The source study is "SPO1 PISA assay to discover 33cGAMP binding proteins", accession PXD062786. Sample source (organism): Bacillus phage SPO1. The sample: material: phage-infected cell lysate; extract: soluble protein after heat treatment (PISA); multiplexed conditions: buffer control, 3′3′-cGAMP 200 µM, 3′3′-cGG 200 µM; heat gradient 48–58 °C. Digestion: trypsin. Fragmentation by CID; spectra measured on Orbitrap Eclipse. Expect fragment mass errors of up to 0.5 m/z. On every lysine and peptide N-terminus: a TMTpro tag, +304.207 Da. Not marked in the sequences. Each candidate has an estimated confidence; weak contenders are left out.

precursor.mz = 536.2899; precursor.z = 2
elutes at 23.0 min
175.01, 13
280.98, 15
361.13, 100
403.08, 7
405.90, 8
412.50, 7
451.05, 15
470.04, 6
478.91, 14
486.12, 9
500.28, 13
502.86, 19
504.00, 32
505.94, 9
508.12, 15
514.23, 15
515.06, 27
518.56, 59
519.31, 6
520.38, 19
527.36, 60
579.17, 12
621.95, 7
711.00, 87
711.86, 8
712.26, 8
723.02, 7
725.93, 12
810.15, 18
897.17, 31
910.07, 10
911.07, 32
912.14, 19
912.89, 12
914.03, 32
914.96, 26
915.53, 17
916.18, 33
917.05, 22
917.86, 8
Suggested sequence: AGYDVSR
Conf.: fair
What each peak is: y1+ (175.01) | y3+ (361.13) | b4+ (711.00) | b5+ (810.15) | b6+ (897.17) | y5-NH3+ (621.95) | precursor-H2O++ (527.36) | b4+ M+1 (711.86)